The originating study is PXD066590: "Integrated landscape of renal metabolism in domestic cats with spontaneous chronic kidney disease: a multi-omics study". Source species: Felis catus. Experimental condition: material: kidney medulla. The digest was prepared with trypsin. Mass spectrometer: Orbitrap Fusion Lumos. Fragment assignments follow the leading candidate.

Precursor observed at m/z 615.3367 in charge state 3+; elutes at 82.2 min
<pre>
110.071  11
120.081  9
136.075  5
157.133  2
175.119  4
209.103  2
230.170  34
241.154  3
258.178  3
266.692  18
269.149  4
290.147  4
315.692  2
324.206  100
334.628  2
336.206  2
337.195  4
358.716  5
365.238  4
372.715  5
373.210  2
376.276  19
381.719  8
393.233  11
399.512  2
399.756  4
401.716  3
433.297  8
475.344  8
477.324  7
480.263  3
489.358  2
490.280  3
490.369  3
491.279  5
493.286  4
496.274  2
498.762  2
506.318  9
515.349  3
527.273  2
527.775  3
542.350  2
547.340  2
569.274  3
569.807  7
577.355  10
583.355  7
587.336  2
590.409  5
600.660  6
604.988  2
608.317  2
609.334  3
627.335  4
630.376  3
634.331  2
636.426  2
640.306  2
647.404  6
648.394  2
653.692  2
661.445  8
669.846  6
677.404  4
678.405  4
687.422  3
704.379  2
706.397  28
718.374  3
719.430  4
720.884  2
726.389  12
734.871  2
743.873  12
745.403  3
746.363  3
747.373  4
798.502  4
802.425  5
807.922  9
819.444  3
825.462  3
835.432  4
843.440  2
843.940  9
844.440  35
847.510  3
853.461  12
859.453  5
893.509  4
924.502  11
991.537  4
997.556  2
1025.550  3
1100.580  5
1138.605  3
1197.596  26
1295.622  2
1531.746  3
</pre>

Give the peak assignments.
376.276 [y1+] | 266.692 [y2++] | 647.404 [y3+] | 324.206 [y3++] | 381.719 [y4++] | 991.537 [y7+] | 496.274 [y7++] | 1138.605 [y8+] | 569.807 [y8++] | 634.331 [y9++] | 669.846 [y10++] | 726.389 [y11++] | 393.233 [b1+] | 506.318 [b2+] | 577.355 [b3+] | 706.397 [b4+] | 853.461 [b5+] | 924.502 [b6+] | 1025.550 [b7+] | 1197.596 [b9+] | 734.871 [b11++] | 515.349 [y2-NH3+] | 258.178 [y2-NH3++] | 630.376 [y3-NH3+] | 315.692 [y3-NH3++] | 745.403 [y4-NH3+] | 372.715 [y4-H2O++] | 802.425 [y5-NH3+] | 401.716 [y5-NH3++] | 365.238 [a1+] | 678.405 [a4+] | 997.556 [a7+] | 609.334 [parent-H2O+++] | 120.081 [imm. F] | 136.075 [imm. Y] | 230.170 [cleaved tag]

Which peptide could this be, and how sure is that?
(tmt)-YLAEFATGN(deam)DRK(tmt)
Conf.: 0.99
Competing matches: n/a

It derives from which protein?
14-3-3 domain-containing protein (YWHAE, A0ABI8AMS9), residues 131 to 142.

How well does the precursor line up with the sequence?
We calculate m/z 615.3367, so the error is +0.1 ppm.

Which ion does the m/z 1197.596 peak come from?
The ion b9+ accounts for m/z 1197.596: the first 9 residues (YLAEFATGN), charge 1+.

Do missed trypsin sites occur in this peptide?
Yes, 1; the enzyme did not cut after R11.